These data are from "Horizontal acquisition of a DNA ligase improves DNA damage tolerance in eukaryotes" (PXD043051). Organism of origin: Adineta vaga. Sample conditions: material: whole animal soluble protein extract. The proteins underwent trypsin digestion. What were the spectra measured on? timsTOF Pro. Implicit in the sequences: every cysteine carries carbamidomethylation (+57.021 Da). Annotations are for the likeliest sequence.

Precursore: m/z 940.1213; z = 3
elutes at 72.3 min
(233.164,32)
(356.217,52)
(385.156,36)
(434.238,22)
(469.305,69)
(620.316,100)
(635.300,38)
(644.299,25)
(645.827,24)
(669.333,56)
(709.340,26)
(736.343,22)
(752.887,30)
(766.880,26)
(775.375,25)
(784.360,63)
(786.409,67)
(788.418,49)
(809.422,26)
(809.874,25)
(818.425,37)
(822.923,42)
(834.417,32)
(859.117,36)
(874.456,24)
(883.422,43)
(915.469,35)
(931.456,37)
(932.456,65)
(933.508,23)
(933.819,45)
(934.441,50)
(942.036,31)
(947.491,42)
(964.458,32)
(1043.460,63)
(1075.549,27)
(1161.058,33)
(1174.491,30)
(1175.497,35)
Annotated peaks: y5 669.333; y6 784.360; y7 883.422; y8 1043.460; y9 1174.491; y10 2+ 644.299; y19 2+ 1161.058; b3 385.156; b5 635.300; b6 736.343; b8 964.458; b14 2+ 822.923; prec-NH3 3+ 934.441; y9 isotope 1175.497
Sequences that fit:
1. CQ[Ammonia-loss]IIHTDIKPENVLMCVDEEHVR - favoured